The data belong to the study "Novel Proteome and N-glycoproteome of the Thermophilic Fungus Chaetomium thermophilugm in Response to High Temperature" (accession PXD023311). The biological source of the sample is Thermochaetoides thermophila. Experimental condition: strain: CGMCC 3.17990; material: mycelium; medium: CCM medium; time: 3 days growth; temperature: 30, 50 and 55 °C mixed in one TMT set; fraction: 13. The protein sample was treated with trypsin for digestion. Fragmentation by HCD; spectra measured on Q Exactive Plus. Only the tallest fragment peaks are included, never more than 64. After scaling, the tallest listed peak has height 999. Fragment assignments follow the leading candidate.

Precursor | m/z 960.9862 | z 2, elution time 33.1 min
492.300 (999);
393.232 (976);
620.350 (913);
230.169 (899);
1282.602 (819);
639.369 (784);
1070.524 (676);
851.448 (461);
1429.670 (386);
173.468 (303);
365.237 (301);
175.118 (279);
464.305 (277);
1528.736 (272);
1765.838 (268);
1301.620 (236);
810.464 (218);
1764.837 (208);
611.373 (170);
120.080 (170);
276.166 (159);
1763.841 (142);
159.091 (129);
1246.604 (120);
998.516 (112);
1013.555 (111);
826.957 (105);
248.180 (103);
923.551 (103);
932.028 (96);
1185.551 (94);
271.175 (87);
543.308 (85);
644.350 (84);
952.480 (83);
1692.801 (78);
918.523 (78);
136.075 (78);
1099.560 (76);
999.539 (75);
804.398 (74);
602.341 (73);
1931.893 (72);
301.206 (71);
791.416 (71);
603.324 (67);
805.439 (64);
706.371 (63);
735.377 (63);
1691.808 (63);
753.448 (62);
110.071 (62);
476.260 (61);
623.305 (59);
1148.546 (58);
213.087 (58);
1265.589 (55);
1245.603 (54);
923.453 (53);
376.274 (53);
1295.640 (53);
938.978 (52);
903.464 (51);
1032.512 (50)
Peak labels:
y_1 +R	175.118
y_5	620.350
y_6 +D	735.377
y_8 +TS	923.453
y_9 +F	1070.524
y_10 +D	1185.551
y_11 +P	1282.602
y_13 +VF	1528.736
b_1 +[TMT6plex]-Y	393.232
b_2 +V	492.300
b_3 +F	639.369
b_5 +PD	851.448
b_6 +F	998.516
b_7 +T	1099.560
b_9 +SD	1301.620
b_10 +Q	1429.670
y_2-NH3	271.175
y_5-NH3	603.324
y_7-H2O	804.398
a_1	365.237
a_2	464.305
a_3	611.373
parent-NH3(2+)	952.480
PD internal	213.087
immonium F	120.080
immonium Y	136.075
intact tag	230.169
Assignment: [TMT6plex]-YVFPDFTSDQGFLR, confident, 99%
Modifications: a TMT 6/10/11-plex tag on the N-terminus
Calculated mass: 1919.9621 Da
Precursor error: -2.2 ppm
Share of listed intensity explained: 72%
Cleavages seen: 11 of 13
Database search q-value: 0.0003
Source protein: Importin N-terminal domain-containing protein (CTHT_0011710, G0S0Y8)
Location: 471-484
Organism: Chaetomium thermophilum
Residues the ladder does not order: G11-L13